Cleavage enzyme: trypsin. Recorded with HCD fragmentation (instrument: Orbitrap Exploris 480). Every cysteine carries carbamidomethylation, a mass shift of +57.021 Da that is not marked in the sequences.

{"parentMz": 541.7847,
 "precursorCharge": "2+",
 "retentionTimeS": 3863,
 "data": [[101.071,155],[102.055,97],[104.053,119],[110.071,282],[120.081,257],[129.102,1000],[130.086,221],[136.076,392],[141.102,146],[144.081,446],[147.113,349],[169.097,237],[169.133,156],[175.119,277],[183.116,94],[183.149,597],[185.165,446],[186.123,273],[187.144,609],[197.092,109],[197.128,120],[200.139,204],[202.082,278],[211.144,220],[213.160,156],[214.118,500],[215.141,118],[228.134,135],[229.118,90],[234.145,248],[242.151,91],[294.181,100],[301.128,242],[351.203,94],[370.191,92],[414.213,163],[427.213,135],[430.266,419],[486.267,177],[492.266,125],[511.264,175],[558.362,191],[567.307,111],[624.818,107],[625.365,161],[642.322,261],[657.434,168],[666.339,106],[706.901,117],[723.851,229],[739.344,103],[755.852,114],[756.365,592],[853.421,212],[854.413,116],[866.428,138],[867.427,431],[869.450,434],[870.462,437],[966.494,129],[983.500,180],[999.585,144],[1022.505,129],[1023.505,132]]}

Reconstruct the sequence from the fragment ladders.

Precursor m/z 541.7847, charge 2+, neutral mass 1081.555 Da.

The y series goes from the C-terminus, and its starting value is water plus a proton (19.018):
y1 147.113: +128.095 = K
y2 294.181: +147.068 = F
y3 351.203: +57.022 = G
y? 642.322: +291.119 = a mass that would fit Q + Y
y? 756.365: +114.043 = N
y? 869.450: +113.085 = L/I
y? 983.500: +114.050 = N
What remains between the final y ion and the whole peptide (MH+)? 99.06 = V

Putting the steps together: VNLN[291.119]GFK. This is not a full sequence. Any L could be I.

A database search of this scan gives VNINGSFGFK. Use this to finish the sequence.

GSF weighs 291.122, for the gap of 291.119.
The whole peptide comes to 1081.556 Da, against 1081.555 measured.

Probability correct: 99%
Ion assignments: 129.102 (y1-H2O), 756.365 (y7), 214.118 (b2), 869.450 (y8), 147.113 (y1), 186.123 (a2), 642.322 (y6), 120.081 (immonium F), 130.086 (y1-NH3), 983.500 (y9), 197.092 (b2-NH3), 739.344 (y7-NH3), 294.181 (y2), 351.203 (y3)